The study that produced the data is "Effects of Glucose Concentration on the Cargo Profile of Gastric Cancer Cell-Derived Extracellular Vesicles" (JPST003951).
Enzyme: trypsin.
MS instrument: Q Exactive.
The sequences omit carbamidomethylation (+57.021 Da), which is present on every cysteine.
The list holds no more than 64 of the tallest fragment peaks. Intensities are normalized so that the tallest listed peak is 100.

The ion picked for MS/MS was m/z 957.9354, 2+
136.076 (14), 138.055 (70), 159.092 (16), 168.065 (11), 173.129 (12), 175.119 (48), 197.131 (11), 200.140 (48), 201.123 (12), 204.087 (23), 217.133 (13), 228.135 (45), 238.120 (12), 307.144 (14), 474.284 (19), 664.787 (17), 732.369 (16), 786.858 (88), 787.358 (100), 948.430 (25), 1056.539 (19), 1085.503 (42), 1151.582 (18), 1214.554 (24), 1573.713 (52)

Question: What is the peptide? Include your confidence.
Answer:
  NLDPFNEHTDEELWR (99%)

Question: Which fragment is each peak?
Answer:
- 175.119: y(1)
- 474.284: y(3)
- 732.369: y(5)
- 1085.503: y(8)
- 1214.554: y(9)
- 786.858: y(12) 2+
- 228.135: b(2)
- 200.140: a(2)
- 159.092: imm. W
- 787.358: y(12) 2+ 13C

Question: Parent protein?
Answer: ATP-binding cassette sub-family C member 4 (Abcc4, E9Q236), residues 1134 to 1148.

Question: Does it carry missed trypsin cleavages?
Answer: None.